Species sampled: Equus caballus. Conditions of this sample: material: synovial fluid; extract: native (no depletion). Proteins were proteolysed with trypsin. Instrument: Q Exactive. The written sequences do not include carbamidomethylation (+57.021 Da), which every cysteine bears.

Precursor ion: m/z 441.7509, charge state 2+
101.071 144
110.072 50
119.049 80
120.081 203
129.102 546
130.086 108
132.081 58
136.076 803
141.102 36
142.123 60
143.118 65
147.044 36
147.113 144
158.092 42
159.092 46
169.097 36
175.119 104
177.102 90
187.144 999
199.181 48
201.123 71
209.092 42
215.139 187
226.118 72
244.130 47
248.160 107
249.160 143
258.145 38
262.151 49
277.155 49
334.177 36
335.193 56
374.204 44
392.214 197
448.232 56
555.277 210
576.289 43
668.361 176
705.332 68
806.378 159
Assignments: 147.113: y1 +K | 248.160: y2 +T | 335.193: y3 +S | 392.214: y4 +G | 555.277: y5 +Y | 668.361: y6 +I | 215.139: b2 +TL | 129.102: y1-18 | 130.086: y1-17 | 374.204: y4-18 | 187.144: a2 | 334.177: IYG internal | 136.076: immonium Y
Putative peptide: TLIYGSTK (prob. 99%)
Modifications: none | Molecular formula: C40H67N9O13 | Cleavages seen: 6 of 7 | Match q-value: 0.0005 | Protein match: Immmunoglobulin lambda light chain variable region (IGL, A0A0A1E6Q9) | Residues: 64-71 | Organism: Equus caballus | Neutral mass: 881.487 Da
Apparently also in the isolation window: YLDKTEQWSR, charge 3, m/z 442.56; its peaks: 175.119: y1 | 262.151: y2 | 277.155: b2 | 448.232: y3 | 576.289: y4 | 705.332: y5 | 806.378: y6